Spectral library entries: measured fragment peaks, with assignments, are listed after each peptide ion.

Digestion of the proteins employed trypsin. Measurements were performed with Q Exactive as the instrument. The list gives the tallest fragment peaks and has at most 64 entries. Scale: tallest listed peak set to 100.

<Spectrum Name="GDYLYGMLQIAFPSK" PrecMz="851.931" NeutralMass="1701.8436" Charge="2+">
<mass_to_charge>101.071 104.053 112.060 119.050 120.081 123.143 129.103 130.086 136.076 147.113 173.056 185.092 187.293 197.128 217.135 225.122 234.146 242.150 245.130 249.160 262.119 277.155 290.112 291.097 296.160 302.155 308.125 313.188 331.198 334.178 336.119 352.133 373.191 403.197 404.186 421.209 431.263 445.208 449.206 454.163 460.256 478.266 549.299 584.271 631.288 662.388 761.401 803.938 1091.582 1254.639 1255.669</mass_to_charge>
<intensity>1.2 3.7 1.7 1.0 7.6 1.1 4.5 2.5 100.0 8.0 1.9 2.3 1.0 1.1 2.7 1.1 8.7 7.2 1.6 9.5 1.2 2.3 3.0 1.2 1.0 1.1 1.8 7.8 35.1 1.9 30.7 2.6 2.9 2.9 1.6 3.9 3.1 1.5 2.0 1.6 1.8 14.6 3.3 1.6 1.6 1.8 1.4 1.7 6.1 2.4 2.7</intensity>
<label>"imm(Q)" "imm(M)" "" "" "imm(F)" "" "y1-H2O" "y1-NH3" "imm(Y)" "y1" "b2" "internal-PS" "" "" "" "" "y2" "internal-LQ" "internal-ML" "internal-YL-CO" "" "internal-YL" "" "" "" "internal-GML" "a3" "y3-H2O" "y3" "internal-LYG" "b3" "internal-YGM" "internal-MLQ" "internal-AFPS" "" "a4" "" "" "b4" "" "y4-H2O" "y4" "y5" "" "" "y6" "" "" "y10" "y11" ""</label>
</Spectrum>
Conf.: secure

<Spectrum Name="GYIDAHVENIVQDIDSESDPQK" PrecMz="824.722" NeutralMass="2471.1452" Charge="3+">
<mass_to_charge>101.071 102.055 110.071 120.080 129.102 136.076 147.112 159.091 169.096 175.118 183.112 185.055 193.096 199.072 200.139 201.122 211.106 226.082 226.118 227.065 228.133 229.119 244.092 246.156 254.148 258.143 261.155 268.164 288.202 299.170 337.186 343.159 369.222 372.223 408.222 430.193 442.274 487.252 534.750 542.770 555.299 574.282 594.259 611.848 629.302 636.336 657.296 756.361 779.369 790.356 795.429 885.407 905.379 950.485 999.450 1018.462 1062.592 1084.537 1112.532 1133.486 1211.604 1244.513 1261.561 2018.826</mass_to_charge>
<intensity>15.5 5.6 17.5 26.4 15.3 28.8 6.9 17.3 6.3 12.9 9.5 5.3 19.1 5.1 10.7 16.7 5.5 5.0 38.1 5.0 26.3 4.6 18.9 4.3 7.3 4.6 9.3 4.3 4.9 15.5 7.9 7.6 4.8 100.0 5.5 5.3 4.6 6.0 4.5 5.8 5.0 6.7 5.1 6.1 8.4 4.5 20.7 18.9 8.6 21.4 16.8 6.6 23.4 8.7 50.3 5.8 5.1 6.5 57.4 9.7 6.3 9.2 5.7 6.3</intensity>
<label>"imm(Q)" "imm(E)" "imm(H)" "" "y1-H2O" "imm(Y)" "y1" "" "" "" "" "" "a2" "" "internal-NI-CO" "internal-ID-CO" "" "internal-EN-H2O" "internal-PQ" "" "internal-NI" "internal-ID" "internal-EN" "" "" "y2-NH3" "" "" "" "" "" "y6-H2O^2+" "" "y3" "" "" "" "y4" "" "" "" "y5" "" "" "a6" "" "b6" "b7" "" "y7" "" "b8" "y8" "" "b9" "y9" "" "a10" "b10" "y10" "b11" "y11-NH3" "y11" ""</label>
</Spectrum>
Conf.: secure